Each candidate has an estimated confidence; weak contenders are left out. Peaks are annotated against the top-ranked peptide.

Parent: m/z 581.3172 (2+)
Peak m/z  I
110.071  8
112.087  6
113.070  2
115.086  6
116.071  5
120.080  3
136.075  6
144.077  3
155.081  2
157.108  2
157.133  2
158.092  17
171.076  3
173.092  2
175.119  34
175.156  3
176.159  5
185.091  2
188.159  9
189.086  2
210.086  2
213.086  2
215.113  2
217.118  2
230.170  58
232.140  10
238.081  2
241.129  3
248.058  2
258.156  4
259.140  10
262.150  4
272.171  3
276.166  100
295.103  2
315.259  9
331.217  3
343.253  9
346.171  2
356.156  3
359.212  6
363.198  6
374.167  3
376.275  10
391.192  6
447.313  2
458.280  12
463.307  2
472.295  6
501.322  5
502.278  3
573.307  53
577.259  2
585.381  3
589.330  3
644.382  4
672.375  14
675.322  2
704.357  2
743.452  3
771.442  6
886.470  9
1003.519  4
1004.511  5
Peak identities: 175.119 y1+, 276.166 y2+, 391.192 y3+, 589.330 y5+, 704.357 y6+, 343.253 b1+, 458.280 b2+, 573.307 b3+, 672.375 b4+, 771.442 b5+, 886.470 b6+, 157.108 y1-H2O+, 158.092 y1-NH3+, 258.156 y2-H2O+, 259.140 y2-NH3+, 374.167 y3-NH3+, 315.259 a1+, 644.382 a4+, 743.452 a5+, 112.087 imm. R-NH3, 230.170 intact tag
Peptide call: [TMT6plex]-IDDVVN[Deamidated]TR
Est. probability: 0.99
Alternatives: none
PTMs: a TMT 6/10/11-plex tag on the N-terminus and deamidation on N6 | Formula: C46[13C]4H85N12[15N]O18 | Monoisotopic mass: 1160.6240 Da | Mass error: -3.6 ppm | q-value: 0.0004 | Protein's organism: Homo sapiens | Order taken from the database: none

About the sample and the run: Organism of origin: Homo sapiens. Recorded for this sample: strain: KKU-213; material: biliary tract cancer cells; extract: whole proteome. The proteins had been digested by trypsin. Analysis was carried out on Q Exactive.